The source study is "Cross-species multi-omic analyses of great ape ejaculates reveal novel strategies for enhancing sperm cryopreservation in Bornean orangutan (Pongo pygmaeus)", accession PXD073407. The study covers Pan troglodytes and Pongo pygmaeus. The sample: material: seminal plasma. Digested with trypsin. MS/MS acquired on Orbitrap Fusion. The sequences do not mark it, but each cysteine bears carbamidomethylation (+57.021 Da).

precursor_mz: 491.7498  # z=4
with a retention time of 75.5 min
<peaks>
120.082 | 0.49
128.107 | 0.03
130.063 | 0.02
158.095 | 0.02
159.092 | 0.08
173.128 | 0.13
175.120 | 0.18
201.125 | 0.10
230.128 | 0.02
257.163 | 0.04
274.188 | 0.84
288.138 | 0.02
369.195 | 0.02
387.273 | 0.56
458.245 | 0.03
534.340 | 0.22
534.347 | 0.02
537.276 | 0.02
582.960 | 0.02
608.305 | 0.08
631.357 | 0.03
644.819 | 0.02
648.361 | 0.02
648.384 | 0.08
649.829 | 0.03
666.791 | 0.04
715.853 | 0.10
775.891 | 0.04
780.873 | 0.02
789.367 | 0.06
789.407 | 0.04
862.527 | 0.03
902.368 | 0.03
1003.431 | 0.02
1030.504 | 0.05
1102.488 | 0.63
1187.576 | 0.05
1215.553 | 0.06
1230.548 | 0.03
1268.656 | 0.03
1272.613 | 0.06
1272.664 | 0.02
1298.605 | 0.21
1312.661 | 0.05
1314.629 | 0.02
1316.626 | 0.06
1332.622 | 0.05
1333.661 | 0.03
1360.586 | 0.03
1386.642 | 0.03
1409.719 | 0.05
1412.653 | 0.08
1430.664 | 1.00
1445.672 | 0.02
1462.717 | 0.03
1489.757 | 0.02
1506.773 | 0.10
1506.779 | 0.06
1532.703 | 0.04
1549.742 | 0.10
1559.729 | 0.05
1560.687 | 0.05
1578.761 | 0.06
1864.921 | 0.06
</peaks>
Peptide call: VTWAPPPSIDLTNFLVR and a calcium ion in place of two protons (+37.947 Da), position not fixed by the fragments (good)
Precursor neutral mass: 1962.970 Da
Interpreted peaks:
<peaks>
120.082 | 0.49 = F immonium
128.107 | 0.03 = ?
130.063 | 0.02 = ?
158.095 | 0.02 = y1-NH3
159.092 | 0.08 = W immonium
173.128 | 0.13 = a2
175.120 | 0.18 = y1
201.125 | 0.10 = b2
230.128 | 0.02 = ?
257.163 | 0.04 = y2-NH3
274.188 | 0.84 = y2
288.138 | 0.02 = ?
369.195 | 0.02 = b3-H2O
387.273 | 0.56 = y3
458.245 | 0.03 = b4
534.340 | 0.22 = y4
534.347 | 0.02 = ?
537.276 | 0.02 = b5-H2O
582.960 | 0.02 = ?
608.305 | 0.08 = y10++
631.357 | 0.03 = y5-NH3
644.819 | 0.02 = ?
648.361 | 0.02 = ?
648.384 | 0.08 = y5
649.829 | 0.03 = ?
666.791 | 0.04 = ?
715.853 | 0.10 = ?
775.891 | 0.04 = ?
780.873 | 0.02 = ?
789.367 | 0.06 = ?
789.407 | 0.04 = y14++
862.527 | 0.03 = y7
902.368 | 0.03 = ?
1003.431 | 0.02 = ?
1030.504 | 0.05 = ?
1102.488 | 0.63 = b10
1187.576 | 0.05 = a11
1215.553 | 0.06 = b11
1230.548 | 0.03 = ?
1268.656 | 0.03 = ?
1272.613 | 0.06 = ?
1272.664 | 0.02 = ?
1298.605 | 0.21 = b12-H2O
1312.661 | 0.05 = y11
1314.629 | 0.02 = ?
1316.626 | 0.06 = b12
1332.622 | 0.05 = ?
1333.661 | 0.03 = ?
1360.586 | 0.03 = ?
1386.642 | 0.03 = ?
1409.719 | 0.05 = y12
1412.653 | 0.08 = b13-H2O
1430.664 | 1.00 = b13
1445.672 | 0.02 = ?
1462.717 | 0.03 = ?
1489.757 | 0.02 = y13-NH3
1506.773 | 0.10 = y13
1506.779 | 0.06 = ?
1532.703 | 0.04 = ?
1549.742 | 0.10 = ?
1559.729 | 0.05 = b14-H2O
1560.687 | 0.05 = b14-NH3
1578.761 | 0.06 = ?
1864.921 | 0.06 = y16
</peaks>